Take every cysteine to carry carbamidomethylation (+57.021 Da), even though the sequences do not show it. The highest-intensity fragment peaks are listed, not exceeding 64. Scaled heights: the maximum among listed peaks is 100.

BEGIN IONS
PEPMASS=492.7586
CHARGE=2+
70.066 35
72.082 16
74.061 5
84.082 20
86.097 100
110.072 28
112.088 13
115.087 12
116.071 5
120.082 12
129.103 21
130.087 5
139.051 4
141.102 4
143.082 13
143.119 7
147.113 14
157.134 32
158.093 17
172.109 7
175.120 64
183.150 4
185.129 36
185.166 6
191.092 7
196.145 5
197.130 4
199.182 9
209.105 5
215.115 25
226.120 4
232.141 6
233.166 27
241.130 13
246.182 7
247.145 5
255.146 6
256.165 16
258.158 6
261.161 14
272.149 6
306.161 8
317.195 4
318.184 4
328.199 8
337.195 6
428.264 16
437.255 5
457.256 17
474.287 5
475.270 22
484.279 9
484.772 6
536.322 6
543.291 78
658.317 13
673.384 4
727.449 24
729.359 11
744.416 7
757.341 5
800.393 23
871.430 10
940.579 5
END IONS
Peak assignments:
y1 175.120
y3 317.195
y5 543.291
y5(2+) 272.149
y6 658.317
y7 729.359
y8 800.393
y9 871.430
b2 185.129
b3 256.165
y1-17 158.093
a2 157.134
int AA-28 115.087
int AA 143.082
imm(P) 70.066
imm(L/I) 86.097
imm(R-17) 112.088
Proposed peptides: {"LAAADPEAAR": "near certain, 99%"}
Modified residues: none
Monoisotopic mass: 983.5036 Da
Precursor mass error: -1.0 ppm
Bond coverage: 7 of 9
From protein: tRNA dimethylallyltransferase (miaA, A0ABY3YYZ5)
Position in protein: 146-155
Protein's organism: Streptomyces rimosus
Precursor neutral mass: 983.503 Da
Residues whose order the peaks leave open: P6-E7

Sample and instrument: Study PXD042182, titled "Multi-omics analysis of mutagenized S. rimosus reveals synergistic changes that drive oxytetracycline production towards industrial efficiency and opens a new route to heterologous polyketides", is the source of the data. Organism: Streptomyces rimosus subsp. rimosus. Conditions of this sample: material: cells. For digestion, trypsin was used. The instrument in this experiment was Q Exactive HF. These are deconvoluted peaks, so an ion of higher charge, the precursor included, can appear at its 1+ m/z.